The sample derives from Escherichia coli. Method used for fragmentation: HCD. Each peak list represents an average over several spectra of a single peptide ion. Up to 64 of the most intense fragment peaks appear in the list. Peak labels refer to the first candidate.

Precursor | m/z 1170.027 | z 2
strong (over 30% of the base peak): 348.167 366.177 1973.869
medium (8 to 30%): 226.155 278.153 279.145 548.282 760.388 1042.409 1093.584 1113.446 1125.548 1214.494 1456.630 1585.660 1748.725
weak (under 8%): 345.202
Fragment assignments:
278.153: y(2)
548.282: y(5)
1042.409: y(9)
1113.446: y(10)
1214.494: y(11)
1456.630: y(13)
1585.660: y(14)
1748.725: y(15)
1973.869: y(17)
366.177: b(3)
1125.548: b(9)
348.167: b(3)-H2O
226.155: int(PK)
760.388: int(PKYEEI)
Likeliest peptide: DIHPKYEEITASC[Carbamidomethyl]SC[Carbamidomethyl]GNVMK
How sure: 0.90
Modifications: carbamidomethylation on C13 and carbamidomethylation on C15
Intensity explained: 93%
Protein: Large ribosomal subunit protein bL31 (rpmE, P0A7M9)
Residues: 4-23